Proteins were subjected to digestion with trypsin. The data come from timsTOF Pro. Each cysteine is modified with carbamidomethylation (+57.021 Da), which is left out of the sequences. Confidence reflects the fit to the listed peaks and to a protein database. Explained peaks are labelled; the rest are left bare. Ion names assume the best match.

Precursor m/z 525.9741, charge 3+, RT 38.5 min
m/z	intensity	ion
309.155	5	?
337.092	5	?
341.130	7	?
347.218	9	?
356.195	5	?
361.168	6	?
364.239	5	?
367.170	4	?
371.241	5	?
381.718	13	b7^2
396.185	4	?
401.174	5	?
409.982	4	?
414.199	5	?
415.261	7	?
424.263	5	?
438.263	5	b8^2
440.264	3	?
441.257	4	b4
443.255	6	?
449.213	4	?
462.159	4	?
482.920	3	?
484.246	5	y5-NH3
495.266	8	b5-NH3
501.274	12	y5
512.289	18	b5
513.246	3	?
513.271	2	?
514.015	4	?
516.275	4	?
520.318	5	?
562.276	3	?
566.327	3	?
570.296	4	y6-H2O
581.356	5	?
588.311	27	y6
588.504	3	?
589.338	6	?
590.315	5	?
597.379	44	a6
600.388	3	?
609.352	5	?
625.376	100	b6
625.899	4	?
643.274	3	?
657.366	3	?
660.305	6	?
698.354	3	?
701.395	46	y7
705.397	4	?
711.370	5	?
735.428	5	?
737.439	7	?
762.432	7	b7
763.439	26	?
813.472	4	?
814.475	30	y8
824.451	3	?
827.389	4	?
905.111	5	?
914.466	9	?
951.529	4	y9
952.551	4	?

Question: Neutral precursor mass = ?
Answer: 1574.900 Da, i.e. (m/z − 1.00728) × 3.

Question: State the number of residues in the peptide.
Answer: Number of residues: 15.

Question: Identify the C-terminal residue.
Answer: Arginine (R).

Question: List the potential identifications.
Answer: RGNLAIHLISPAGTR (very high)

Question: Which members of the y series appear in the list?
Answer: y5, y6, y7, y8 and y9.